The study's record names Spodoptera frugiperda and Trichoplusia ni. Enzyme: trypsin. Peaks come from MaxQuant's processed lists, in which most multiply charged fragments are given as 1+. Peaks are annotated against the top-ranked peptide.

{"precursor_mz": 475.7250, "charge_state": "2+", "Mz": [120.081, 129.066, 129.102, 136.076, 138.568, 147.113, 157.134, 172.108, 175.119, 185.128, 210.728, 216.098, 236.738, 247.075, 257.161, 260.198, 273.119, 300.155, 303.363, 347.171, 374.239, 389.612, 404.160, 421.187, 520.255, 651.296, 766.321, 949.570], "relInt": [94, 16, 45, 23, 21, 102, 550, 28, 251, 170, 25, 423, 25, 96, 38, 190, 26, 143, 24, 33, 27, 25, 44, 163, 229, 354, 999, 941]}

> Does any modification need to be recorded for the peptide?
No, none.

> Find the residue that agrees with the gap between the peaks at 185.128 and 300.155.
Difference 115.027, in line with aspartate (D) (residue mass 115.027).

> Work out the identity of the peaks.
y6+ 766.321; a2+ 157.134; y5+ 651.296; y1+ 175.119; y4+ 520.255; b2+ 185.128; y3+ 421.187; b3+ 300.155; internal DM 247.075; y3-NH3+ 404.160; y2-NH3+ 273.119

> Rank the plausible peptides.
ALDMVMDR
Confidence in the match: firm
Could also be: none

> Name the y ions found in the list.
y1, y3, y4, y5 and y6.

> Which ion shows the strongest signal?
You are looking at y6+ at m/z 766.321, which corresponds to the last 6 residues (DMVMDR), charge 1+.

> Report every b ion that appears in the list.
b2 and b3.

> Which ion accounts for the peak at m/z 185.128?
The annotation at m/z 185.128 is b2+, which stands for the first 2 residues (AL), charge 1+.